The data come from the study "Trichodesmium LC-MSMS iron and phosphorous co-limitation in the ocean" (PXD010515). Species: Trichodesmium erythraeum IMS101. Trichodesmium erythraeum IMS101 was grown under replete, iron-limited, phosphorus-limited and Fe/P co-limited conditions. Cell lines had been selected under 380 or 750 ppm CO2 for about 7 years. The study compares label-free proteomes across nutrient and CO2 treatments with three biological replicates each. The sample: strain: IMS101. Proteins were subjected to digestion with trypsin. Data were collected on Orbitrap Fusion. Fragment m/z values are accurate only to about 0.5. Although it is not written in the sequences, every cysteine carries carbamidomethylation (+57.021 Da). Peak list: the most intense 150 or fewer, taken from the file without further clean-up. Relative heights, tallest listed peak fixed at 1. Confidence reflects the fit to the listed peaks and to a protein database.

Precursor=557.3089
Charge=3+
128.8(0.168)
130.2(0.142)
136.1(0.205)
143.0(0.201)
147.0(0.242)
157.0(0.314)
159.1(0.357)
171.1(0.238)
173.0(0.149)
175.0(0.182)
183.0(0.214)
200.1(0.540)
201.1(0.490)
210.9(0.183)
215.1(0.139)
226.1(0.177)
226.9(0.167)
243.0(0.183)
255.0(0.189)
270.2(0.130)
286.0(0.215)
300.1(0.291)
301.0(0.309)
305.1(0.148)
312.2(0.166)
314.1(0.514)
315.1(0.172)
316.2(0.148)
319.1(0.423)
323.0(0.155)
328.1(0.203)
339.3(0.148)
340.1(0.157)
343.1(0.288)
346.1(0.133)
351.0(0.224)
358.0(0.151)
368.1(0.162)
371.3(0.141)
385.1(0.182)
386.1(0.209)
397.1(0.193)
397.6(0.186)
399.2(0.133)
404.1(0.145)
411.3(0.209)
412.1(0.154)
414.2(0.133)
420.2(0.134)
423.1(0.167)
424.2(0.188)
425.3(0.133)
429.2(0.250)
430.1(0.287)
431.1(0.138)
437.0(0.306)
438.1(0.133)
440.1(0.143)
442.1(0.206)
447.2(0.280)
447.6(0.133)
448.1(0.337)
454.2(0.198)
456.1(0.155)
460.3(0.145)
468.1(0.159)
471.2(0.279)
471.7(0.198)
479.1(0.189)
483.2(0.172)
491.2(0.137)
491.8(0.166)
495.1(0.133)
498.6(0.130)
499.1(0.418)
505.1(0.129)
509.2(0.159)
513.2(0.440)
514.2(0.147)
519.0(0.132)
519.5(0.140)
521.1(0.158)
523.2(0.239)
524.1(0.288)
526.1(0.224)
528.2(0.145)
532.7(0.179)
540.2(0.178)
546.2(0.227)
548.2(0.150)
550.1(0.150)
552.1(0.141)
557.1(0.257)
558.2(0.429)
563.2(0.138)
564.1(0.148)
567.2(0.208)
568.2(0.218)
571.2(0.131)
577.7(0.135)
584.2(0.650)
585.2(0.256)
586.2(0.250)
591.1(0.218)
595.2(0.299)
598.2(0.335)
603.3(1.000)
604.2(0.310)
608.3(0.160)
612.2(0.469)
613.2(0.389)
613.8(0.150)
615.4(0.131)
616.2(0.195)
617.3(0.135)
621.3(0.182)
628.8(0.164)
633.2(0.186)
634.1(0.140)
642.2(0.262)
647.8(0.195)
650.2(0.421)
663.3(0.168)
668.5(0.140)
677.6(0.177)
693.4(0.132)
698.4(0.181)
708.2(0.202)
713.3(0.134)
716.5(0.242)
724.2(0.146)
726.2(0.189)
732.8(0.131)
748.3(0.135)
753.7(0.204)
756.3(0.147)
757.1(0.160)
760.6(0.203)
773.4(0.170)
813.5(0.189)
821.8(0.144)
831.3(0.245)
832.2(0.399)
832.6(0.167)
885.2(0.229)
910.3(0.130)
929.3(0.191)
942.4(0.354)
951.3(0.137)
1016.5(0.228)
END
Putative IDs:
  AQIEAVVQDIGVQATK (prob. 0.99)
PTMs: none; Formula: C72H124N20O25; Error: +0.1 ppm; Explained intensity: 16%; Backbone bonds with an ion: 10 of 15; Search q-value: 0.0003; Protein: Phosphomethylpyrimidine kinase (Tery_3765, Q10Y60); Position in protein: 68-83; Organism: Trichodesmium erythraeum
Peak identities: 147.0 (y1), 200.1 (b2), 319.1 (y3), 420.2 (b8²⁺), 442.1 (b4), 447.2 (y4), 513.2 (b5), 514.2 (b5 13C), 546.2 (y5), 603.3 (y6), 604.2 (y6 13C), 612.2 (b6 or b12²⁺), 698.4 (y7-H2O), 716.5 (y7), 831.3 (y8)